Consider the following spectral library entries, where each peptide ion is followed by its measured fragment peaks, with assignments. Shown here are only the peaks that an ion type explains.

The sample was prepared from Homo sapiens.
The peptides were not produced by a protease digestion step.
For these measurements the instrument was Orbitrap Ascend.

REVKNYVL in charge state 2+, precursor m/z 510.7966
132.1023;3 y1
136.0757;8 Imm-Y
231.1710;3 y2
286.1526;2 b2
305.1780;2 b5-H2O++
357.2256;2 a3
385.2207;4 b3
387.2010;6 b6-NH3++
395.7139;13 b6++
513.3137;9 b4
627.3581;6 b5
762.4271;22 a6
790.4219;8 b6
861.4946;81 a7
872.4647;11 b7-NH3
889.4890;14 b7
1020.5873;100 prec
Posterior probability: 99%